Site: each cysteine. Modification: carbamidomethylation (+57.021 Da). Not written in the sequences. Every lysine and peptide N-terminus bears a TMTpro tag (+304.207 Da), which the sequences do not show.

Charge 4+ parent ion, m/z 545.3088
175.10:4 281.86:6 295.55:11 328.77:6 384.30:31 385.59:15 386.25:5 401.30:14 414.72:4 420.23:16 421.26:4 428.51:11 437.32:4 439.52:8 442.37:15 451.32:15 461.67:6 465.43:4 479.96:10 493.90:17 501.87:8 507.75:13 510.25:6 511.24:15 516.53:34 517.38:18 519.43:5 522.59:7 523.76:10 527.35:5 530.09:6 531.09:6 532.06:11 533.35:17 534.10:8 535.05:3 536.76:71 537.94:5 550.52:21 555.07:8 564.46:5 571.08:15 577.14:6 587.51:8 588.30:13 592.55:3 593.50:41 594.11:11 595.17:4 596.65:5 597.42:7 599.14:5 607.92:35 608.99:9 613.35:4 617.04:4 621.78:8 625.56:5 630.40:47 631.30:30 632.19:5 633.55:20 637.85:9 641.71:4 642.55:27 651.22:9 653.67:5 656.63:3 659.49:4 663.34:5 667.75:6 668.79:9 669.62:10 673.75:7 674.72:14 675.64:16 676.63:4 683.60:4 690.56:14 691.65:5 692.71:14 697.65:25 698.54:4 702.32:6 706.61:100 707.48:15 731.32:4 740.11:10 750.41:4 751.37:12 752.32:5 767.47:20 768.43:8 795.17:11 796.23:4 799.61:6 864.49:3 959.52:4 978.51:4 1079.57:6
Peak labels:
y1 +R: 175.10
y3 +II: 401.30
y4 +D: 516.53
y5 +N: 630.40
y6 +H: 767.47
y9 +PSQ: 1079.57
y13^2: 795.17
b5^2: 493.90
b6^2 +L: 550.52
b7^2 +P: 599.14
b8^2 +S: 642.55
b9^2 +Q: 706.61
b12^3 +HND: 593.50
b8-H2O^2: 633.55
b9-H2O^2: 697.65
a3: 659.49
y6^2 or y3-NH3: 384.30
y6+i: 768.43
Ranking:
1. REPWLLPSQHNDIIR - firm, 99%
Elemental formula: C92[13C]7H157N27[15N]2O26; Bonds covered: 10 of 14; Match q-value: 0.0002; Protein: Neutral alpha-glucosidase AB (GANAB, Q14697); Protein positions: 684-698; Neutral mass: 2177.206 Da

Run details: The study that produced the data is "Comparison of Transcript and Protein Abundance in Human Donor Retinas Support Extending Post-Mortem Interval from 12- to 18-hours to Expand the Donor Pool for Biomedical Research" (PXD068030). Species: Homo sapiens. Experimental condition: material: retina (macular punch inferior to fovea); mixed in multiplex: post-mortem interval 12 h and 18 h, 7 donors; fraction: high pH fraction 27% acetonitrile. The digestion used trypsin. Fragmentation was carried out by CID, with Orbitrap Eclipse as the instrument. Fragment tolerance: 0.5 m/z.